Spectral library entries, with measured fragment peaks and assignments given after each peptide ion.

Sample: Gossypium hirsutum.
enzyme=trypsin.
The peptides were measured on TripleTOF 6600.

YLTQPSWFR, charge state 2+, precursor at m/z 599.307
107.046(0.02)|120.084(0.02)|136.073(0.04) "imm. Y"
157.124(0.06)|159.091(0.03) "imm. W"|174.108(0.02)
189.087(0.03)|201.117(0.08)|213.101(0.03)
230.114(0.09)|237.139(0.04)|249.162(0.20) "a(2)+"
251.131(0.03)|259.124(0.04)|277.155(0.25) "b(2)+"
285.103(0.03)|287.134(0.03)|313.146(0.03)
325.124(0.03)|345.258(0.03)|349.226(0.09)
357.251(0.03)|358.100(0.03)|360.201(0.07)
361.150(0.03)|369.280(0.03)|371.218(0.04)
377.111(0.04)|378.236(0.04)|382.142(0.04)
395.239(0.06)|401.701(0.03) "y(6)-H2O++"|405.017(0.03)
410.714(0.04) "y(6)++"|422.209(0.05)|452.745(0.05)
462.186(0.04)|471.236(0.05)|488.265(0.14)
490.229(0.03)|497.213(0.04)|499.104(0.03)
506.258(0.04) "b(4)+"|508.280(0.06)|516.323(0.03)
527.188(0.08)|545.107(0.03)|545.288(0.03)
551.357(0.03)|552.301(0.03)|556.302(0.03)
563.243(0.04)|574.239(0.03)|581.113(0.13)
581.201(0.05)|581.287(0.13)|584.595(0.03)
586.173(0.03)|594.265(0.04)|595.304(0.02) "y(4)+"
626.162(0.05)|640.300(0.03)|644.363(0.03)
647.327(0.03)|656.352(0.03)|664.320(0.07)
665.781(0.03)|692.354(1.00) "y(5)+"|698.761(0.04)
704.826(0.04)|707.348(0.05)|715.437(0.04)
724.309(0.05)|740.343(0.05)|767.840(0.07)
776.371(0.05)|803.318(0.04)|805.360(0.03)
820.416(0.19) "y(6)+"|835.428(0.04)|836.370(0.04)
903.437(0.04) "y(7)-H2O+"|921.424(0.41)|922.466(0.06)
948.543(0.04)|961.446(0.04)|970.276(0.04)
980.284(0.04)|999.400(0.06)|1018.430(0.06)
1033.402(0.04)|1034.528(0.04) "y(8)+"|1091.497(0.06)
1095.581(0.06)|1099.628(0.04)|1105.384(0.15)
1131.119(0.06)|1179.599(0.33)|1197.622(0.73)
1198.010(0.06)
Confidence: good

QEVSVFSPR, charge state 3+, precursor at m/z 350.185
101.071(0.02) "a(1)+"|103.055(0.03)|120.081(1.00) "imm. F"
121.092(0.02)|149.022(0.02)|159.110(0.03)
159.119(0.02)|175.123(0.05)|180.102(0.03) "y(3)++"
185.108(0.02)|187.106(0.02)|199.175(0.02)
222.121(0.05)|235.107(0.04)|235.115(0.04)
239.188(0.02)|240.099(0.02) "b(2)-H2O+"|258.108(0.07) "b(2)+"
258.153(0.02)|263.144(0.02)|263.149(0.03)
271.142(0.02)|272.151(0.03)|272.159(0.09)
272.166(0.14)|272.172(0.30) "y(2)+"|272.180(0.19)
272.187(0.03)|272.205(0.02)|340.153(0.06) "b(3)-NH3+"
357.177(0.07) "b(3)+"|357.192(0.07)|359.187(0.14)
359.194(0.34)|359.203(0.72) "y(3)+"|359.210(0.54)
359.218(0.27)|408.179(0.02)|408.189(0.05)
408.197(0.02)|423.185(0.02)|426.176(0.03)
426.182(0.03)|426.192(0.17)|426.204(0.33) "b(4)-H2O+"
426.221(0.08)|427.166(0.03)|443.217(0.07)
444.185(0.04)|444.194(0.10)|444.201(0.20)
444.212(0.30) "b(4)+"|444.220(0.17)|444.229(0.10)
444.236(0.06)|444.254(0.02)|459.222(0.02)
479.288(0.03)|488.267(0.08) "y(4)-H2O+"|506.246(0.10)
506.260(0.22)|506.265(0.46)|506.271(0.52) "y(4)+"
506.279(0.68)|506.286(0.28)|506.293(0.37)
509.260(0.02)|509.287(0.02)|515.194(0.03)
515.287(0.03)|525.252(0.17)|525.264(0.26) "b(5)-H2O+"
525.276(0.35)|525.291(0.14)|543.259(0.22)
543.272(0.40) "b(5)+"|543.290(0.32)|543.299(0.04)
543.310(0.07)|587.324(0.02) "y(5)-H2O+"|644.319(0.02)
644.344(0.02)|672.303(0.02)|672.357(0.02)
690.311(0.02)|690.325(0.07)|690.333(0.02)
690.340(0.06)|690.351(0.03) "b(6)+"|690.359(0.03)
690.373(0.02)|690.381(0.02)|817.339(0.04)
817.356(0.04)|1030.534(0.12)|1030.549(0.19)
1048.511(0.16)|1048.535(0.15) "parent+"|1048.551(0.42)
1048.571(0.12)
Confidence: firm